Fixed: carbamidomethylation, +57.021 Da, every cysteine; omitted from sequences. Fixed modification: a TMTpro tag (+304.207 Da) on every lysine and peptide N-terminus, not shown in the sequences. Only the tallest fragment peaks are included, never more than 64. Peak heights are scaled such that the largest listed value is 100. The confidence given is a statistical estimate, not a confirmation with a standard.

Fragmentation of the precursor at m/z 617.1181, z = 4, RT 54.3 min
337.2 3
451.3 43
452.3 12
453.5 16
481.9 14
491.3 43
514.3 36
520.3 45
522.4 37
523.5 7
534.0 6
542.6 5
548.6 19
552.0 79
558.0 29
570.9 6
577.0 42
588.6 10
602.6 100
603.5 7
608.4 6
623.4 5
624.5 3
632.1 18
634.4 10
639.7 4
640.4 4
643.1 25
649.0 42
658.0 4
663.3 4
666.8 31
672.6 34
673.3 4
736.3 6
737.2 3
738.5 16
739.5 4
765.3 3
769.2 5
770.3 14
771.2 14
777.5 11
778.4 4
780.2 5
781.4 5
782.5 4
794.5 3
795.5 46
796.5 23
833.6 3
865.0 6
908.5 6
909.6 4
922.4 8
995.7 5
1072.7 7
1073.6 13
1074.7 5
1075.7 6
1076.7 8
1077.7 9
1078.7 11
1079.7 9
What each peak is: y1 = 451.3 | y2 = 522.4 | y3 = 623.4 | y4 = 738.5 | y5 = 795.5 | y6 = 908.5 | y7 = 995.7 | y10^2+ = 632.1 | b5^2+ = 602.6 | b7^3+ = 453.5 | b8^3+ = 491.3 | b9^3+ = 520.3 | b10^3+ = 558.0 | b11^3+ = 577.0 | b13^3+ = 649.0 | b14^3+ = 672.6 | y5-H2O = 777.5 | b2-NH3 = 833.6 | y1 iso1 = 452.3 | y2 iso1 = 523.5 | y4 iso1 = 739.5 | y5 iso1 = 796.5
First choice: IKSEHPGLSIGDTAK
Match probability: 0.99
Mods: only the fixed ones
Intensity explained: 58%
Backbone bonds with an ion: 9 of 14
Protein match: High mobility group protein B2 (HMGB2, P26583)
Residues: 113-127
Species: Homo sapiens
Precursor neutral mass: 2464.443 Da

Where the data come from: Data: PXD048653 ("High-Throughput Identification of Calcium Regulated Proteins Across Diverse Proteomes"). The sample was prepared from Homo sapiens. The digestion used trypsin. The fragmentation method was CID, and the measurements were made on Orbitrap Eclipse. Expect fragment mass errors of up to 0.5 m/z.